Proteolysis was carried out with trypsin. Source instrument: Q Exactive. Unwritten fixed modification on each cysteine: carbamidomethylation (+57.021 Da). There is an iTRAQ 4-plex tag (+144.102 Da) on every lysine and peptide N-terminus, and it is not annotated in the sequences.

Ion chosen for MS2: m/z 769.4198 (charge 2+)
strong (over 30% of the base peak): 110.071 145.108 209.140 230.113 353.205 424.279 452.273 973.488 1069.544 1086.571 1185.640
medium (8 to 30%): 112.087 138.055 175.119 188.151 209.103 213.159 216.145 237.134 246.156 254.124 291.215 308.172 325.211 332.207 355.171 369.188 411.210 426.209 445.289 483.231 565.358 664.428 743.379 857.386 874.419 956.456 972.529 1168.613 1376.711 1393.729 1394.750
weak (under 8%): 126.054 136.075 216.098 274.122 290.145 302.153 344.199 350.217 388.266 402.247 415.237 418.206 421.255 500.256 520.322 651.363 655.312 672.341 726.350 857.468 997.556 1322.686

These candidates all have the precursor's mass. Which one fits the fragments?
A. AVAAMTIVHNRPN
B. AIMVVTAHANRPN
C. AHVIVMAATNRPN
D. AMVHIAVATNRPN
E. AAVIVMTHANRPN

The answer is AHVIVMAATNRPN, option C. A count of matched b and y ions gives 4 for A, 4 for B, 13 for C, 5 for D and 4 for E.

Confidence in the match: 0.99
Marked peaks:
- y2+, 230.113
- y4+, 500.256
- y6+, 672.341
- y7+, 743.379
- y8+, 874.419
- y9+, 973.488
- y10+, 1086.571
- y11+, 1185.640
- b1+, 216.145
- b2+, 353.205
- b3+, 452.273
- b4+, 565.358
- b5+, 664.428
- y3-NH3+, 369.188
- y4-NH3+, 483.231
- y6-NH3+, 655.312
- y7-NH3+, 726.350
- y8-NH3+, 857.386
- y9-NH3+, 956.456
- y10-NH3+, 1069.544
- y11-NH3+, 1168.613
- a1+, 188.151
- a2+, 325.211
- a3+, 424.279
- internal HV-CO, 209.140
- internal VI, 213.159
- internal TN, 216.098
- internal HV, 237.134
- internal MAA, 274.122
- internal VMA, 302.153
- internal IVM, 344.199
- internal HVI, 350.217
- internal IVMA, 415.237
- imm. H, 110.071
- imm. R-NH3, 112.087
- tag ion, 145.108